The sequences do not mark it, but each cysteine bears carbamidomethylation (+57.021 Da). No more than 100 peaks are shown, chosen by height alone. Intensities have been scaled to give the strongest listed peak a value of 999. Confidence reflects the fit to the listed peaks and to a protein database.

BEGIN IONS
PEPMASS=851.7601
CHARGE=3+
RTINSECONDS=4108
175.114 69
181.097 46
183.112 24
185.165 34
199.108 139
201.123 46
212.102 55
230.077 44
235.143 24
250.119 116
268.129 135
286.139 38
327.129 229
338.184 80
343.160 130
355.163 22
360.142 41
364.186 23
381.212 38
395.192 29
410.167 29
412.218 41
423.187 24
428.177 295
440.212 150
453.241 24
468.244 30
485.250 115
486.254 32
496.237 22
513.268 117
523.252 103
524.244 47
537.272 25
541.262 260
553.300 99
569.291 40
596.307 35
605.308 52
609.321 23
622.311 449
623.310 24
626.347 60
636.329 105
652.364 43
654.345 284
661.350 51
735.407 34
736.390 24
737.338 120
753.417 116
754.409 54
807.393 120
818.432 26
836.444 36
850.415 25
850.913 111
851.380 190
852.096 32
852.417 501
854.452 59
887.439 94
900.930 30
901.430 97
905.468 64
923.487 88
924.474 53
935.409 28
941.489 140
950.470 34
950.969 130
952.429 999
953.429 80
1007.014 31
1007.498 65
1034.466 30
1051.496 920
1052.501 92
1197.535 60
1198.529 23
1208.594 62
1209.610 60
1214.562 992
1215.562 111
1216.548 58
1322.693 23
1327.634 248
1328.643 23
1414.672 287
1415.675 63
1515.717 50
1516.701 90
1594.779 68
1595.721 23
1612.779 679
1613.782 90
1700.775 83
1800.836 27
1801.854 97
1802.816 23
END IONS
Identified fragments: 338.184 (y(2)); 485.250 (y(3)); 622.311 (y(4)); 737.338 (y(5)); 952.429 (y(7)); 1051.496 (y(8)); 1214.562 (y(9)); 1327.634 (y(10)); 1414.672 (y(11)); 1515.717 (y(12)); 1612.779 (y(13)); 1800.836 (y(15)); 900.930 (y(15)++); 950.470 (y(16)++); 1007.014 (y(17)++); 199.108 (b(2)); 428.177 (b(4)); 541.262 (b(5)); 654.345 (b(6)); 753.417 (b(7)); 854.452 (b(8)); 941.489 (b(9)); 935.409 (y(7)-NH3); 1034.466 (y(8)-NH3); 1197.535 (y(9)-NH3); 1594.779 (y(13)-H2O); 181.097 (b(2)-H2O); 410.167 (b(4)-H2O); 523.252 (b(5)-H2O); 636.329 (b(6)-H2O); 735.407 (b(7)-H2O); 736.390 (b(7)-NH3); 836.444 (b(8)-H2O); 923.487 (b(9)-H2O); 924.474 (b(9)-NH3); 1322.693 (b(13)-NH3); 513.268 (a(5)); 626.347 (a(6)); 183.112 (VT-H2O internal); 201.123 (VT internal); 212.102 (PN internal); 230.077 (ND internal); 268.129 (TSP-H2O internal); 286.139 (TSP internal); 327.129 (PND internal); 343.160 (NDL internal); 364.186 (SLY internal); 440.212 (PNDL internal); 553.300 (PNDLI internal); 652.364 (PNDLIV internal); 486.254 (y(3) iso1); 623.310 (y(4) iso1); 953.429 (y(7) iso1); 1052.501 (y(8) iso1); 1198.529 (y(9)-NH3 iso1); 1215.562 (y(9) iso1); 1328.643 (y(10) iso1); 1415.675 (y(11) iso1); 1613.782 (y(13) iso1)
Proposed peptide: TPNDLIVTSPTSLYVTNDHFYR, very high, 99%
Modified residues: none
Molecular formula: C115H173N29O37
Monoisotopic mass: 2552.2547 Da
Mass error: +1.5 ppm
Neutral mass: 2552.258 Da

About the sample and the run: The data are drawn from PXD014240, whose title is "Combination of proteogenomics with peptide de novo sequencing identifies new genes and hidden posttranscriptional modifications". Taxon: Sordaria macrospora. The sample: strain: R19027 (wild type); genotype: wild type; genome: PRJNA391581; material: mycelium; time: 7 days; medium: BMM liquid medium; method: trypsin digestion, pH 8. Digested with trypsin.